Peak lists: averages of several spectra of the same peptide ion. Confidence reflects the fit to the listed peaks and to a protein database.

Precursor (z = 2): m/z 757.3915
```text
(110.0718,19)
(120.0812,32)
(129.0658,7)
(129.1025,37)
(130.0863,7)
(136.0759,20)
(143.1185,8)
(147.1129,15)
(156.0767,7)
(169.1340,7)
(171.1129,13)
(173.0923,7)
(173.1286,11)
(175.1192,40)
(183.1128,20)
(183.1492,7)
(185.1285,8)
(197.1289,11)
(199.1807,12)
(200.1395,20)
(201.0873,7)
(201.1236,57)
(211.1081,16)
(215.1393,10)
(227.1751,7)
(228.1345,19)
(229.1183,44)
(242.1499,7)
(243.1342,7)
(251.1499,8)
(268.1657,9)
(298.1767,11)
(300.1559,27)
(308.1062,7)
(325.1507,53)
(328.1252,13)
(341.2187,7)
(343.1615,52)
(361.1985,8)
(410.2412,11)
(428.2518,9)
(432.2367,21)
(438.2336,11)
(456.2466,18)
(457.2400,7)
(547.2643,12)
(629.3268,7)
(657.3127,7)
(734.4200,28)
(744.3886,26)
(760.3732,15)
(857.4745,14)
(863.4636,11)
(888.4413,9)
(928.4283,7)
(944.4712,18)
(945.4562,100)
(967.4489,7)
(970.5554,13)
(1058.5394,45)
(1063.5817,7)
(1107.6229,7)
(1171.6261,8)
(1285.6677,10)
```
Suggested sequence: EVNLLGQNVN[+0.9840]AWR
Reliability: 0.95
Modifications: deamidation on N10
Chemical formula: C66H104N20O21
Calculated mass: 1512.7685 Da
Marked peaks:
m/z 175.1192: y1
m/z 361.1985: y2
m/z 432.2367: y3
m/z 547.2643: y4
m/z 760.3732: y6
m/z 888.4413: y7
m/z 945.4562: y8
m/z 1058.5394: y9
m/z 1171.6261: y10
m/z 1285.6677: y11
m/z 229.1183: b2
m/z 343.1615: b3
m/z 456.2466: b4
m/z 928.4283: y8-NH3
m/z 211.1081: b2-H2O
m/z 325.1507: b3-H2O
m/z 438.2336: b4-H2O
m/z 201.1236: a2
m/z 428.2518: a4
m/z 143.1185: internal LG-CO
m/z 171.1129: internal LG
m/z 199.1807: internal LL-CO
m/z 200.1395: internal NL-CO
m/z 227.1751: internal LL
m/z 228.1345: internal NL
m/z 341.2187: internal NLL

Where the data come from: Organism: Escherichia coli. Fragmentation used: HCD.